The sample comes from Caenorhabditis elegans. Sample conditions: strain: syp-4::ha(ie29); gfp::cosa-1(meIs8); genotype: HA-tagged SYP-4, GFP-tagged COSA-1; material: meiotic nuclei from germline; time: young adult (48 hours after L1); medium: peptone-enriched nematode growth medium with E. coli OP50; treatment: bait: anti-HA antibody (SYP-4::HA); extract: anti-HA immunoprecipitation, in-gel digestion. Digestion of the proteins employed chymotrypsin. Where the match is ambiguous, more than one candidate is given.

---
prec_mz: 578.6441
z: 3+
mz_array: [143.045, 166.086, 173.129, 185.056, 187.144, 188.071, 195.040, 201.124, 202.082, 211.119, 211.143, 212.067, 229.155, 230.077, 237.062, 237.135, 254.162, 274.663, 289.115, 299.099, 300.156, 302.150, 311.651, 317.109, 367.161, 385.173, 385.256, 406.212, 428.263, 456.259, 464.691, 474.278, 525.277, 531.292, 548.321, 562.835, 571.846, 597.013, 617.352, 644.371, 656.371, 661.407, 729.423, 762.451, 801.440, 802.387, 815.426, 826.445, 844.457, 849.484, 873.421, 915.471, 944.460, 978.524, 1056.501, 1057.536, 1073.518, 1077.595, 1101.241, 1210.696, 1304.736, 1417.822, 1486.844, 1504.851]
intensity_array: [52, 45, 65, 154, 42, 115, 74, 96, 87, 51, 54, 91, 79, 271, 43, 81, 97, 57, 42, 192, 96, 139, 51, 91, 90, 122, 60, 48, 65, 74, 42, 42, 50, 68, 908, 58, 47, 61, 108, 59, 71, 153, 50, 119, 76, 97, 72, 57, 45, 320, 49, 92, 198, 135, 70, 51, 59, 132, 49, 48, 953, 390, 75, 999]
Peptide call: DNSIARVESTLPRLY
Reliability: 99%
Alternative assignments: none
Modifications: none | Chemical formula: C75H124N22O25 | Theoretical neutral mass: 1732.9108 Da | Mass error: -0.2 ppm | Protein: Probable fumarate hydratase, mitochondrial (fum-1, O17214) | Protein positions: 247-261 | Species: Caenorhabditis elegans | Observed mass: 1732.910 Da | Order not fixed by the main ion series: D1-N2, P12-Y15
Fragment matches:
y13+	1504.851
y11+	1304.736
y4+	548.321
y12+	1417.822
y7+	849.484
b2+	230.077
b3-H2O+	299.099
y5+	661.407
y8+	978.524
y9+	1077.595
y6+	762.451
y10++	617.352
PR internal	254.162
SI internal	201.124
b3+	317.109
b2-H2O+	212.067
a2+	202.082
y14-NH3++	801.440
y13-H2O+	1486.844
ARVE internal	456.259
b10-NH3+	1056.501
y4-NH3+	531.292
SI-CO internal	173.129
SIAR internal	428.263
b10+	1073.518
y5-NH3+	644.371
y4++	274.663
LP internal	211.143
a3+	289.115